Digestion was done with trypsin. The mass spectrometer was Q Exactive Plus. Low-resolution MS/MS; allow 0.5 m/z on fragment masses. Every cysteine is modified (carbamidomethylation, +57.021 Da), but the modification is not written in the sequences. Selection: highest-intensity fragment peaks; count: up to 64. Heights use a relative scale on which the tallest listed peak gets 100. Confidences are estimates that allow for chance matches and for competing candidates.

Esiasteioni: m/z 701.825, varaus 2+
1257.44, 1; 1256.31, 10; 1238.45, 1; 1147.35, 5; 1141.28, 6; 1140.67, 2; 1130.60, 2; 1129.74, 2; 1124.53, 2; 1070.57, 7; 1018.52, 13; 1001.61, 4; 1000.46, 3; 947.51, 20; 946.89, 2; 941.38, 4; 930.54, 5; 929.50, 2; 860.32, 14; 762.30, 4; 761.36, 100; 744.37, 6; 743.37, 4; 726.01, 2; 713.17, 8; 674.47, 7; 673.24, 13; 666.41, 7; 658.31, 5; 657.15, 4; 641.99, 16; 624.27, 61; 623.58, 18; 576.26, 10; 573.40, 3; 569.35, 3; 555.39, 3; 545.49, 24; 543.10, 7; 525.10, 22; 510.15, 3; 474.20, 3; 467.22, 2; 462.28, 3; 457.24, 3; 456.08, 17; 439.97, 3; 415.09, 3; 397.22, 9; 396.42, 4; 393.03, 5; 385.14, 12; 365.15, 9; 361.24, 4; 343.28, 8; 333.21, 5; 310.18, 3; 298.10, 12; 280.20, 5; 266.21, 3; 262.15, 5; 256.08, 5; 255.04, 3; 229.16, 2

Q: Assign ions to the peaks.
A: 262.15 -> y2, 333.21 -> y3, 462.28 -> y4, 576.26 -> y5, 761.36 -> y7, 860.32 -> y8, 947.51 -> y9, 474.20 -> y9++, 1018.52 -> y10, 1147.35 -> y11, 623.58 -> y12++, 256.08 -> b2, 385.14 -> b3, 456.08 -> b4, 543.10 -> b5, 641.99 -> b6, 713.17 -> b7, 941.38 -> b9, 1070.57 -> b10, 1141.28 -> b11, 1256.31 -> b12, 673.24 -> y6-NH3, 743.37 -> y7-H2O, 744.37 -> y7-NH3, 929.50 -> y9-H2O, 1000.46 -> y10-H2O, 525.10 -> b5-H2O, 1124.53 -> b11-NH3, 1238.45 -> b12-H2O, 457.24 -> b4 M+1, 762.30 -> y7 M+1, 1257.44 -> b12 M+1

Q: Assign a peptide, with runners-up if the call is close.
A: (fo)-QVEASVANNEADK - strong, 90%